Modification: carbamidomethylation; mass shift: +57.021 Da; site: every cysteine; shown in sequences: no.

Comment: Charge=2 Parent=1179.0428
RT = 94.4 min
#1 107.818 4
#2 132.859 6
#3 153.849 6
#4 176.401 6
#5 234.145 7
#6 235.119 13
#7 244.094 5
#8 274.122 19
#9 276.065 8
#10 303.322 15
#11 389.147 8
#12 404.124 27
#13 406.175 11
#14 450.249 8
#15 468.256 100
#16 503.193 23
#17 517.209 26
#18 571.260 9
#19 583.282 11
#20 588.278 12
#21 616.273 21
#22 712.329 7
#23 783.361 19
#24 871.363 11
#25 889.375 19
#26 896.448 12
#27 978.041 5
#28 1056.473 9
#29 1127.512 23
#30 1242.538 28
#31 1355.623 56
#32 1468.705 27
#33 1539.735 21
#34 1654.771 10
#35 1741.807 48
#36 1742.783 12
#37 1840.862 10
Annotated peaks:
234.145 y2
235.119 internal PH
244.094 internal DQ
274.122 b2
276.065 internal CD
389.147 b3
404.124 internal CDQ
450.249 y4-H2O
468.256 y4
503.193 internal CDQV
517.209 b4
583.282 y5
588.278 a5
616.273 b5
712.329 y6
783.361 y7
871.363 b8-H2O
889.375 b8
896.448 y8
1056.473 y9
1127.512 y10
1242.538 y11
1355.623 y12
1468.705 y13
1539.735 y14
1654.771 y15
1741.807 y16
1840.862 y17
Top candidate: ICDQVSDAILDACLAEDPHSK
Probability correct: 0.99
Also possible: none close
Mods: only the fixed ones; Formula: C97H157N27O37S2; Calculated monoisotopic mass: 2356.0675 Da; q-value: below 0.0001; Observed mass: 2356.071 Da

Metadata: Proteolytic enzyme: trypsin. The fragments were produced by HCD.